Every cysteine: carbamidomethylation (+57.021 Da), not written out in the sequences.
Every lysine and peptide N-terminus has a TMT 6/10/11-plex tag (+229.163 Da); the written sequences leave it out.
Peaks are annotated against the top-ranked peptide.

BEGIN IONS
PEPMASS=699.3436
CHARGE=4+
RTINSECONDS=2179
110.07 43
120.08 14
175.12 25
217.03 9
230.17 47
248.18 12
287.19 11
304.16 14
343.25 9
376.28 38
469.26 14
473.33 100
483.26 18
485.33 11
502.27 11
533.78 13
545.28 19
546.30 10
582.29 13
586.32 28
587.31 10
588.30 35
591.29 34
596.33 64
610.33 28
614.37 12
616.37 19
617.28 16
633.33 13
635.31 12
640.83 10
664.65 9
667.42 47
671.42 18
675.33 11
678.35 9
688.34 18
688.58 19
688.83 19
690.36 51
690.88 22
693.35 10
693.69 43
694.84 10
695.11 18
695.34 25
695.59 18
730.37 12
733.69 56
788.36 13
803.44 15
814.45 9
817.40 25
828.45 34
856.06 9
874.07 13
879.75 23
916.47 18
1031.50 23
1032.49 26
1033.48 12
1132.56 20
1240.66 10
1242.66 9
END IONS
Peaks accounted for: nothing assigned
Best hit: unassigned

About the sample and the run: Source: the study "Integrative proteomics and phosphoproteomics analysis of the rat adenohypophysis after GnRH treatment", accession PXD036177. The sample was prepared from Rattus norvegicus. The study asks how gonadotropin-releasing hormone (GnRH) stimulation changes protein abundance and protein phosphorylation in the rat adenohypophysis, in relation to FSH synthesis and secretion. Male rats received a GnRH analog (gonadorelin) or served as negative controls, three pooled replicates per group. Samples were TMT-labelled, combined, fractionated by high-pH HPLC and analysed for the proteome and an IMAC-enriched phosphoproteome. The sample: material: adenohypophysis; multiplexed conditions: negative control and GnRH (gonadorelin) treated. Protease: trypsin. Fragment spectra were generated by HCD and measured on Q Exactive HF.